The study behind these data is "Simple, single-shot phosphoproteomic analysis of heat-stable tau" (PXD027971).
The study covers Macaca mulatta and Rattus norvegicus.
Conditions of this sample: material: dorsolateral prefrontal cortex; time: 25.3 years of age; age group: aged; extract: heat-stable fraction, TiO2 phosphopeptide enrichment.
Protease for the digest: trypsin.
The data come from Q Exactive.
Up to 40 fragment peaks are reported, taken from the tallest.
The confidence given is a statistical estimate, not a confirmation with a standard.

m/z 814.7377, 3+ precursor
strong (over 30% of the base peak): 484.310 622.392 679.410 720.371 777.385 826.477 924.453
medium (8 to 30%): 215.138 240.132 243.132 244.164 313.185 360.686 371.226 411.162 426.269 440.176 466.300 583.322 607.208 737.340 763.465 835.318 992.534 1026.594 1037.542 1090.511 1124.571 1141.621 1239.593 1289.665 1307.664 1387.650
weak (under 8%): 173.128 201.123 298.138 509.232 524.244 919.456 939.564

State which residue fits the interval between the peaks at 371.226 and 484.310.
Observed difference: 113.084. Matching residue: leucine or isoleucine (L/I). Residue mass: 113.084.

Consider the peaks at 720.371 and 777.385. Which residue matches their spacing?
They sit 57.014 apart, and that matches glycine (G) (residue mass 57.021).

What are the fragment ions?
y2 +PK (244.164) | y3 +S[Phospho] (411.162) | y4 +L (524.244) | y6 +PV (720.371) | y6 2+ (360.686) | y7 +G (777.385) | y8 +F (924.453) | y9 +I (1037.542) | y10 +S (1124.571) | y11 +D (1239.593) | b2 +IE (243.132) | b3 +K (371.226) | b4 +L (484.310) | b9 (1090.511) | y3-H3PO4 (313.185) | y4-H3PO4 (426.269) | y6-H3PO4 (622.392) | y7-H3PO4 (679.410) | y8-H3PO4 (826.477) | y9-H3PO4 (939.564) | y10-H3PO4 (1026.594) | y11-H3PO4 (1141.621) | b4-H2O (466.300) | b7-H3PO4 (763.465) | b9-H3PO4 (992.534) | b12-H3PO4 (1307.664) | b12-H2O (1387.650) | a2 (215.138) | internal SI-CO (173.128) | internal SI (201.123) | internal PS[Phospho]IND (607.208)

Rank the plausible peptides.
1. IEKLPS[Phospho]INDLDSIFGPVLS[Phospho]PK: 99%

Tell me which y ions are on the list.
y2, y3, y4, y6, y7, y8, y9, y10 and y11.

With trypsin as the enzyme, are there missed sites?
The missed-cleavage count is 1, with no cut after K3.

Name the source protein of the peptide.
SH3-containing GRB2-like protein 3-interacting protein 1 (EGK_00855, G7MHI3, Macaca mulatta), residues 288 to 308; it is shared, with other genes numbering 1.

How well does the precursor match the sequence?
Error in ppm: +0.7 (calculated m/z 814.7371).